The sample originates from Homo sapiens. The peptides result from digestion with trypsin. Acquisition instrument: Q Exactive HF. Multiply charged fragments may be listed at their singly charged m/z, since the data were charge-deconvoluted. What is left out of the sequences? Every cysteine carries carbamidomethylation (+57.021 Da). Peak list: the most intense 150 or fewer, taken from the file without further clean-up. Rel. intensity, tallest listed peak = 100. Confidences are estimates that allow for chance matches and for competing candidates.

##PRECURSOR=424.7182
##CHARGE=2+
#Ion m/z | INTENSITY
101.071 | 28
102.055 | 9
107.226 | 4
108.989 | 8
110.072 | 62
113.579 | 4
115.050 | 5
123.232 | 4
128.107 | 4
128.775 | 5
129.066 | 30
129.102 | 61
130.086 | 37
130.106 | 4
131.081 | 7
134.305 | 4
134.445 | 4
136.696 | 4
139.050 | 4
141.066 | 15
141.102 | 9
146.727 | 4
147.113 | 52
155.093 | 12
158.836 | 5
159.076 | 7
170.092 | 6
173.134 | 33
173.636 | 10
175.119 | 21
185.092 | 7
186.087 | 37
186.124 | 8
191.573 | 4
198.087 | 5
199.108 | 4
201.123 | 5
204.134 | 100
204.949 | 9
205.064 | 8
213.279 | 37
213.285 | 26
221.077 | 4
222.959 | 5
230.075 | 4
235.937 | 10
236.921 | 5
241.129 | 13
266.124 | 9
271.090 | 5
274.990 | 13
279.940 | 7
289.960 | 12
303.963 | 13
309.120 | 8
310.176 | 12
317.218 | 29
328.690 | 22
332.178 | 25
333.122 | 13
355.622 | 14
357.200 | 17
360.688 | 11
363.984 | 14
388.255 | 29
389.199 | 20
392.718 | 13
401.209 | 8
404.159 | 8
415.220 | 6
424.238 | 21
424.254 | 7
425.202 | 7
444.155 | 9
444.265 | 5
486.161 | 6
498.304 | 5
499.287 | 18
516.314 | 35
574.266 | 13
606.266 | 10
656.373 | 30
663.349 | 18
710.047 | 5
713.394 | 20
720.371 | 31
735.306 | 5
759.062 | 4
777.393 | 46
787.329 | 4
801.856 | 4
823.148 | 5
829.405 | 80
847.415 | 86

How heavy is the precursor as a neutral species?
847.422 Da, calculated as (m/z − 1.00728) × 2.

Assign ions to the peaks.
147.11 is y1 +K; 204.13 is y2 +G; 317.22 is y3 +L; 388.26 is y4 +A; 516.31 is y5 +Q; 663.35 is y6 +M(ox); 332.18 is y6++; 720.37 is y7 +G; 360.69 is y7++; 777.39 is y8 +G; 389.20 is y8++; 129.07 is b2 +AG; 186.09 is b3 +G; 333.12 is b4 +M(ox); 129.10 is y1-H2O; 130.09 is y1-NH3; 186.12 is y2-H2O; 499.29 is y5-NH3; 656.37 is y7-CH4SO; 328.69 is y7-CH4SO++; 713.39 is y8-CH4SO; 357.20 is y8-CH4SO++; 444.16 is b5-NH3; 101.07 is a2; 392.72 is precursor-CH4SO++; 404.16 is internal-GM(ox)QA; 130.11 is y1-H2O M+1

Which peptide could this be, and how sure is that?
* AGGM(ox)QALGK 0.99